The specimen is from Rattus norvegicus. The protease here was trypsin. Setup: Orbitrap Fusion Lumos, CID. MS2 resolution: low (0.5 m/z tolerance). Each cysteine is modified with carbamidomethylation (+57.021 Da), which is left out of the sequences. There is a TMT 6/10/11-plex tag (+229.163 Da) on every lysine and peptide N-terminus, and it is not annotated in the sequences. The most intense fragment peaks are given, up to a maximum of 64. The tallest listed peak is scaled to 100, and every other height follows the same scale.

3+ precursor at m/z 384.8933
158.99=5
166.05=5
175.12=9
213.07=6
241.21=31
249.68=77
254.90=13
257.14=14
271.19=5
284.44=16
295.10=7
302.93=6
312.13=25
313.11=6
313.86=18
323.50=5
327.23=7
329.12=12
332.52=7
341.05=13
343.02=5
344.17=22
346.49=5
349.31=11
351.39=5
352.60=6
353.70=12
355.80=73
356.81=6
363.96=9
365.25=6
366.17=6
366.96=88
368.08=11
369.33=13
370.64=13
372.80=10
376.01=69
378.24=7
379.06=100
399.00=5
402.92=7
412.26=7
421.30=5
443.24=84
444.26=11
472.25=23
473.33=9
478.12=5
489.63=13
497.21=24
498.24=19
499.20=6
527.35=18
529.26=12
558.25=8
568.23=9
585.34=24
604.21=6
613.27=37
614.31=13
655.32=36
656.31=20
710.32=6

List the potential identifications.
LEIANAHR [0.98]

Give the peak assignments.
379.06	prec-H2O^3+
312.13	y2
585.34	b3
497.21	y4
472.25	b2
341.05	y6^2+
175.12	y1
473.33	b2 M+1
568.23	y5
412.26	b6-H2O^2+
295.10	y2-NH3
421.30	b6^2+